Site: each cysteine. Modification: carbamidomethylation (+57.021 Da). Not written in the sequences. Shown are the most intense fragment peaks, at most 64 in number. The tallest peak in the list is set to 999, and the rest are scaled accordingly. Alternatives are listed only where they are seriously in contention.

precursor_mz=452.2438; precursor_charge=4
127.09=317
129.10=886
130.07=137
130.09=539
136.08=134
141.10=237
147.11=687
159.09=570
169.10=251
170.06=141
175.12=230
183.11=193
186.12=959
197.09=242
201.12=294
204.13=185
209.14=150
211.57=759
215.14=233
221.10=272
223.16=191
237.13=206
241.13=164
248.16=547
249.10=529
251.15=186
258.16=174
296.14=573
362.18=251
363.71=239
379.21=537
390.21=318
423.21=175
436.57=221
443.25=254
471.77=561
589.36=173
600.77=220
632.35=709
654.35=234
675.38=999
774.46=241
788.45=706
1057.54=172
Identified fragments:
147.11,y1
632.35,y5
788.45,y7
443.25,y8(2+)
471.77,y9(2+)
654.35,y12(2+)
436.57,y12(3+)
129.10,y1-H2O
130.09,y1-NH3
197.09,b2-NH3
186.12,a2
159.09,imm(W)
Suggested sequence: NVWVHLDGPGVTRPMK (confidence 90%)
Modifications: none
Elemental formula: C81H128N24O21S
Calculated monoisotopic mass: 1804.9407 Da
Explained intensity: 41%
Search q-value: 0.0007
From protein: Coagulation factor XIII A chain (F13A1, P00488)
Location: 663-678
Protein's organism: Homo sapiens
Neutral mass: 1804.946 Da
Stretches of unproven order: N1-V4, H5-D7, G10-V11, T12-M15

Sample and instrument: The sample was sourced from Homo sapiens. Sample conditions: material: aortic valve leaflet; extract: 4 M guanidine hydrochloride extract (core matrisome), deglycosylated. For digestion, trypsin was used. Instrument and fragmentation method: Q Exactive HF, HCD.